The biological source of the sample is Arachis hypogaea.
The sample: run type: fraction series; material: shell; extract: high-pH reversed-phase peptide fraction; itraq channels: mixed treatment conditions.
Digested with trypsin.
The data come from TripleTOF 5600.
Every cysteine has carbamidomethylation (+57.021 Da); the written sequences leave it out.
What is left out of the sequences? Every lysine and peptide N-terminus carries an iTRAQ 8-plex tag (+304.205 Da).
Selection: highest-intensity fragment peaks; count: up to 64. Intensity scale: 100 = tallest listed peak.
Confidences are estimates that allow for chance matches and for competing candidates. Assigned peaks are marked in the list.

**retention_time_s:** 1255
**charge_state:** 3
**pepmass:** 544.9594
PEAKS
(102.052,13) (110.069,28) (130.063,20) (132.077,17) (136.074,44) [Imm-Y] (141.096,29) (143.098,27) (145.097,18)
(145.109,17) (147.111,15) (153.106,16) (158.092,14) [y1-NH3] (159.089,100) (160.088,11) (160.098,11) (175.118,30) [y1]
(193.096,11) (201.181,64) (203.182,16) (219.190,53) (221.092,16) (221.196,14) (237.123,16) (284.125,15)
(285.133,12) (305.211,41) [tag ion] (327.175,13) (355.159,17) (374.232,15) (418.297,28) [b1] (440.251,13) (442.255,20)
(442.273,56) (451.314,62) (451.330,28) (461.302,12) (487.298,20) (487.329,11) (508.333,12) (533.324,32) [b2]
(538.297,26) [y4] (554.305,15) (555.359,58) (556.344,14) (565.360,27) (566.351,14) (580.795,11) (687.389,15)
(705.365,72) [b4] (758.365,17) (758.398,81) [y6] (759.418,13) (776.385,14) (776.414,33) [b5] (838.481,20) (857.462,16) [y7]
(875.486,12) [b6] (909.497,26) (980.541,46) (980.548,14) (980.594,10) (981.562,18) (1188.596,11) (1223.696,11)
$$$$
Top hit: IDGDAVGYVTYR
Estimated confidence: 0.99
PTMs: only the fixed ones
Molecular formula: C66[13C]7H113N18[15N]O23
Theoretical neutral mass: 1631.8462 Da
Precursor mass error: +6.2 ppm
Intensity explained: 27%
Bond coverage: 7 of 11
Observed mass: 1631.856 Da
Order not fixed by the main ion series: G3-D4, G7-Y8, V9-Y11